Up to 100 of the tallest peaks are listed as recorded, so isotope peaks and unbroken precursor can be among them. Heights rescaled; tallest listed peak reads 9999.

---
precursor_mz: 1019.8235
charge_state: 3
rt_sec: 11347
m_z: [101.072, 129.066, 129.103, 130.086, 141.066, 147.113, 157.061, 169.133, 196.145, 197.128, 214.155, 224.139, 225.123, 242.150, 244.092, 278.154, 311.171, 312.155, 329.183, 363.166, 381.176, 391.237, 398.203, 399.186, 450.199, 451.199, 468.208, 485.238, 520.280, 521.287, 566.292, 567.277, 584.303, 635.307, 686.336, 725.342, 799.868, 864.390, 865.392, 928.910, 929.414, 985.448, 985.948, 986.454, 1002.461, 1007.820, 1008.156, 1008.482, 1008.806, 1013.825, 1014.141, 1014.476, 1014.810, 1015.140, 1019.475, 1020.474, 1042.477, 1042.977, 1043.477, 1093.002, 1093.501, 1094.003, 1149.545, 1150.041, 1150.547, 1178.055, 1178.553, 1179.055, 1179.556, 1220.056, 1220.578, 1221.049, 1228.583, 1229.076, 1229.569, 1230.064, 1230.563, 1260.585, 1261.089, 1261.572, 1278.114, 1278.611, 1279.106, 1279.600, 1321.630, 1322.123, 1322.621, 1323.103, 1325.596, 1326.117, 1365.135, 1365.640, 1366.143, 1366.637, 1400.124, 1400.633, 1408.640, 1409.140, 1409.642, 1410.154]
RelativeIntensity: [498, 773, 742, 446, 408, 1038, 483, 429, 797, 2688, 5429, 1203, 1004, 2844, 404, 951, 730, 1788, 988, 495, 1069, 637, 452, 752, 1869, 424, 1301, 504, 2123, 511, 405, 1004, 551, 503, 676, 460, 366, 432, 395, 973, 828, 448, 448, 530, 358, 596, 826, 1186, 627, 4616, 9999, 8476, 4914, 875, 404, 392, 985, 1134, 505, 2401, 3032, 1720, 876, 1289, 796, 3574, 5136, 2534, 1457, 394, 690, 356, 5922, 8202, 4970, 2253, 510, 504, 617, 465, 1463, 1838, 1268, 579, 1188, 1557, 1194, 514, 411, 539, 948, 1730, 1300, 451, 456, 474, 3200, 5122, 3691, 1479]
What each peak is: 147.113 (y1 +K), 278.154 (y2 +M), 391.237 (y3 +L), 520.280 (y4 +E), 635.307 (y5 +D), 799.868 (y12++), 864.390 (y13++ +E), 928.910 (y14++ +E), 985.448 (y15++ +I), 1042.477 (y16++ +N), 1093.002 (y17++ +T), 1149.545 (y18++ +L), 1178.055 (y19++ +G), 1228.583 (y20++ +T), 1278.114 (y21++ +V), 1321.630 (y22++ +S), 1365.135 (y23++ +S), 1408.640 (y24++ +S), 242.150 (b2 +QL), 329.183 (b3 +S), 129.103 (y1-H2O), 130.086 (y1-NH3), 1400.124 (y24-NH3++), 224.139 (b2-H2O), 225.123 (b2-NH3), 311.171 (b3-H2O), 312.155 (b3-NH3), 398.203 (b4-H2O), 399.186 (b4-NH3), 485.238 (b5-H2O), 584.303 (b6-H2O), 686.336 (b7-NH3), 1260.585 (b22-H2O++), 101.072 (a1), 214.155 (a2), 1013.825 (prec-H2O+++), 1014.141 (prec-NH3+++), 244.092 (EN internal), 521.287 (y4 iso1), 929.414 (y14++ iso1), 985.948 (y15++ iso1), 986.454 (y15++ iso2), 1014.476 (prec-NH3+++ iso1), 1014.810 (prec-NH3+++ iso2), 1015.140 (prec-NH3+++ iso3), 1042.977 (y16++ iso1), 1043.477 (y16++ iso2), 1093.501 (y17++ iso1), 1094.003 (y17++ iso2), 1150.041 (y18++ iso1), 1150.547 (y18++ iso2), 1178.553 (y19++ iso1), 1179.055 (y19++ iso2), 1179.556 (y19++ iso3), 1229.076 (y20++ iso1), 1229.569 (y20++ iso2), 1230.064 (y20++ iso3), 1261.089 (b22-H2O++ iso1), 1278.611 (y21++ iso1), 1279.106 (y21++ iso2), 1279.600 (y21++ iso3), 1322.123 (y22++ iso1), 1322.621 (y22++ iso2), 1365.640 (y23++ iso1), 1366.143 (y23++ iso2), 1366.637 (y23++ iso3), 1400.633 (y24-NH3++ iso1), 1409.140 (y24++ iso1), 1409.642 (y24++ iso2), 1410.154 (y24++ iso3)
Top hit: QLSSSVTGLTNIEEENC(cam)QRYLDELMK (high)
PTMs: carbamidomethylation on C17 | Elemental formula: C127H209N35O48S2 | Calculated monoisotopic mass: 3056.4431 Da | Intensity explained: 86% | Cleavages seen: 18 of 25 | Protein: Ras GTPase-activating-like protein IQGAP1 (IQGAP1, P46940) | Location: 478-503 | Neutral mass: 3056.449 Da

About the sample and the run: Sample source (organism): Homo sapiens. Conditions of this sample: material: colorectal tissue, microdissected cells (FFPE); clinical group: adenoma. Enzyme used for proteolysis: trypsin. Method used for fragmentation: HCD.